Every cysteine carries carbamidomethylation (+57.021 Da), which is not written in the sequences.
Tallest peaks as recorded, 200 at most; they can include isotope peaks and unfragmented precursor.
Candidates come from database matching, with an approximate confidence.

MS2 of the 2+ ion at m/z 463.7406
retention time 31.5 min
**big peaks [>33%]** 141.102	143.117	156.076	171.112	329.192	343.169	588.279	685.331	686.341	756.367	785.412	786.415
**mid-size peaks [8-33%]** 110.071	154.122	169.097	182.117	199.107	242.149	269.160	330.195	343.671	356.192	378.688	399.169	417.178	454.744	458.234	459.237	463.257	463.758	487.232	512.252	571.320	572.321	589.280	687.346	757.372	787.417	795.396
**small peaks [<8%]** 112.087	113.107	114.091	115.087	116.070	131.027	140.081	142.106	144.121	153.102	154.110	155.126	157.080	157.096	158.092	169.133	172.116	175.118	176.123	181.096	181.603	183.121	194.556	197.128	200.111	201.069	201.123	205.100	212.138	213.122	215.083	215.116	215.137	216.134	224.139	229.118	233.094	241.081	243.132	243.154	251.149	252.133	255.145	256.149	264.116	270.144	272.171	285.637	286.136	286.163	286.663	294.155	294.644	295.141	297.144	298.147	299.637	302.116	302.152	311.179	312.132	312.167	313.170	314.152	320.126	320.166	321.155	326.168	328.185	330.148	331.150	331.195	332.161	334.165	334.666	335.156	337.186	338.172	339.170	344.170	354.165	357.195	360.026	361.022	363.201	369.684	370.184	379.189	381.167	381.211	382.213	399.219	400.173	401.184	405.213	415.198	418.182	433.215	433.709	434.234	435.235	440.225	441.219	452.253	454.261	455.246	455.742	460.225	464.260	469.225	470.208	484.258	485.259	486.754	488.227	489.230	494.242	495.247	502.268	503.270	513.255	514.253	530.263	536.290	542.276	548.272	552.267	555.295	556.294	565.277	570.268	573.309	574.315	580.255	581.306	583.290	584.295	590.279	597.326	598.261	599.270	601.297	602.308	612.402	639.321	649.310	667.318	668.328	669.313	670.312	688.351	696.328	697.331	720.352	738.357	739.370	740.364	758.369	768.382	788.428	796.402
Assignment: AVAPTMSLH (99%)
Formula: C40H67N11O12S; Calculated monoisotopic mass: 925.4691 Da; Mass error: -2.7 ppm; Intensity explained: 57%; From protein: Transcription cofactor vestigial-like protein 4 (VGLL4, Q14135); Residues: 108-116; Taxon: Homo sapiens; Order not shown by the fragments: A1-V2
Peak annotations: 110.071 immonium H | 141.102 AP-28 internal | 142.106 AP-28 internal 13C | 143.117 a2 | 144.121 a2 13C | 153.102 b2-18 | 156.076 y1 | 157.080 y1 13C | 169.097 AP internal | 171.112 b2 | 172.116 b2 13C | 181.096 PT-18 internal | 199.107 PT internal | 200.111 PT internal 13C | 201.123 SL internal | 205.100 TM-28 internal | 215.083 TM-18 internal | 224.139 b3-18 | 233.094 TM internal | 242.149 b3 | 243.154 b3 13C | 251.149 y2-18 | 252.133 APT-18 internal | 269.160 y2 | 270.144 APT internal | 285.637 y5-18^2 | 286.136 y5-18^2 13C | 294.644 y5^2 | 302.116 TMS-18 internal | 314.152 MSL-18 internal | 320.126 TMS internal | 330.148 PTM internal | 331.150 PTM internal 13C | 332.161 MSL internal | 334.165 y6-18^2 | 334.666 y6-18^2 13C | 343.169 y6^2 | 343.671 y6^2 13C | 344.170 y6^2 13C2 | 356.192 y3 | 357.195 y3 13C | 369.684 y7-18^2 | 370.184 y7-18^2 13C | 378.688 y7^2 | 379.189 y7^2 13C | 401.184 APTM internal | 417.178 PTMS internal | 418.182 PTMS internal 13C | 469.225 y4-18 | 487.232 y4 | 530.263 PTMSL internal | 570.268 y5-18 | 588.279 y5 | 589.280 y5 13C | 590.279 y5 13C2 | 667.318 y6-18 | 685.331 y6 | 738.357 y7-18 | 756.367 y7 | 757.372 y7 13C | 758.369 y7 13C2

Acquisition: The sample comes from Homo sapiens. Tandem mass spectra were obtained by HCD.